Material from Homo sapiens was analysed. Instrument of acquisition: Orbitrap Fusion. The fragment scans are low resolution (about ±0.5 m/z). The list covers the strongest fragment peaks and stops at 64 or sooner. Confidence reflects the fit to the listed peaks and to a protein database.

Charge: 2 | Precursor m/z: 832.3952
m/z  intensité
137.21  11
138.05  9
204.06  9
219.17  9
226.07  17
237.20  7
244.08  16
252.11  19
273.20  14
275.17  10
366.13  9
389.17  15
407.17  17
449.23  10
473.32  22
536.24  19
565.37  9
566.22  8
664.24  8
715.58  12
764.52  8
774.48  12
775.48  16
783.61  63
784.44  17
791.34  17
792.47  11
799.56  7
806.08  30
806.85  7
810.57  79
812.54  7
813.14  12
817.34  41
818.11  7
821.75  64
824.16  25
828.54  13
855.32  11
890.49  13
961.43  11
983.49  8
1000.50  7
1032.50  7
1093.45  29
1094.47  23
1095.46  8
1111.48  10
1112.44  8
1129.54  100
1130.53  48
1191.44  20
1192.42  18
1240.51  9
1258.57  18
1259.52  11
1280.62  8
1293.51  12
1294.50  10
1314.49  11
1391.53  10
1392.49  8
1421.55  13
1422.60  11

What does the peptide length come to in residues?
14 amino acid residues.

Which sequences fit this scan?
1. K(+8)K(+8)AEPSEVDMNS(ph)PK(+8) | 98%

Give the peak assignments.
y2 at 252.11; y5 at 664.24; y10 at 1191.44; y12 at 1391.53; y13++ at 764.52; b2 at 273.20; b4 at 473.32; b9 at 1000.50; y10-H3PO4 at 1093.45; y12-H3PO4 at 1293.51; b9-NH3 at 983.49; prec-H3PO4++ at 783.61; y10 isotope at 1192.42; y12-H3PO4 isotope at 1294.50; y12 isotope at 1392.49

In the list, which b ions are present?
b2, b4 and b9.

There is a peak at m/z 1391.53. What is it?
Ion: y12. m/z: 1391.53. Corresponds to the last 12 residues (AEPSEVDMNSPK), charge 1+.